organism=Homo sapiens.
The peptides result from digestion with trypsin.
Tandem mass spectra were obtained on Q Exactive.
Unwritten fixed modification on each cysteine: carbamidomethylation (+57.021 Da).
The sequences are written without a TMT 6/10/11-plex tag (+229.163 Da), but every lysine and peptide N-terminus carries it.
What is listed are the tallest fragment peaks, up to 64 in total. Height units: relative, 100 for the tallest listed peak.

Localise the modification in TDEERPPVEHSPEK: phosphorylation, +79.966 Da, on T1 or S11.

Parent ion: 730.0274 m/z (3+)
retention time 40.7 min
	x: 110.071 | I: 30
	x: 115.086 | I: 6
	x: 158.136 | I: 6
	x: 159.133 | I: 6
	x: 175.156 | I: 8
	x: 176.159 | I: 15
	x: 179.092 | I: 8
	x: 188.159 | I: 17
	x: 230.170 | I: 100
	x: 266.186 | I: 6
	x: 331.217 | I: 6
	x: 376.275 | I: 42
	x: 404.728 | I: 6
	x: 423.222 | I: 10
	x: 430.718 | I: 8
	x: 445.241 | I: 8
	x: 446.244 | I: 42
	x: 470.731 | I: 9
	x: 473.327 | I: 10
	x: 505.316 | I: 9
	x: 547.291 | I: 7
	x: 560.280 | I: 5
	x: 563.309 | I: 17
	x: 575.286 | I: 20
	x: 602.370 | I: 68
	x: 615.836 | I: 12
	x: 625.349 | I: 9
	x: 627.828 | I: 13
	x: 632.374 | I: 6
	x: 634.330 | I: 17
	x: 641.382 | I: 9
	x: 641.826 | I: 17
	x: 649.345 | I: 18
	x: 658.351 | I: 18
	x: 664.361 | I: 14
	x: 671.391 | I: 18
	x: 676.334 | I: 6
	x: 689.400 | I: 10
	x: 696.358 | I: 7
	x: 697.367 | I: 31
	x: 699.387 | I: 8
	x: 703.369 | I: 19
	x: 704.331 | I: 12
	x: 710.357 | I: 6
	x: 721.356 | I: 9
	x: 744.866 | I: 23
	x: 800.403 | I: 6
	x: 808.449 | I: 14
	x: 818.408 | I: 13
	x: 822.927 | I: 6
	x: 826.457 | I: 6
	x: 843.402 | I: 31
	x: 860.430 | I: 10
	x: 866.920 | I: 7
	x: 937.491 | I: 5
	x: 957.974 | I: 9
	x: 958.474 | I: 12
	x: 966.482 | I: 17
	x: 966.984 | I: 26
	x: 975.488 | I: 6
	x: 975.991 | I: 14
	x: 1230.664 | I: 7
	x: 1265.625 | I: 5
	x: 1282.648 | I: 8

S11, not T1, is consistent with b2 at 446.244, b3 at 575.286 and b9^2 at 641.826. The modification sits at S11, so the peptide is TDEERPPVEHS[+79.9663]PEK.

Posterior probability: 99%
Fragment annotation:
| m/z | ion |
|---|---|
| 230.170 | tag ion |
| 602.370 | y3 |
| 376.275 | y1 |
| 446.244 | b2 |
| 697.367 | prec-H3PO4^3 |
| 843.402 | b5-NH3 |
| 110.071 | immonium H |
| 744.866 | b11-H3PO4^2 |
| 575.286 | b3 |
| 671.391 | y4-H3PO4 |
| 641.826 | b9^2 |
| 808.449 | y5-H3PO4 |
| 615.836 | y9-H3PO4^2 |
| 704.331 | b4 |
| 860.430 | b5 |
| 423.222 | int(PPVE) |
| 505.316 | y2 |
| 470.731 | b6-NH3^2 |
| 1282.648 | b9 |
| 430.718 | b5^2 |
| 547.291 | a3 |
| 1230.664 | y9-H3PO4 |
| 331.217 | b1 |
| 710.357 | b10^2 |
| 822.927 | y12-H3PO4^2 |
| 404.728 | y5-H3PO4^2 |
| 676.334 | a4 |
| 937.491 | y6-H3PO4 |
| 560.280 | int(PPVEH) |
| 1265.625 | b9-NH3 |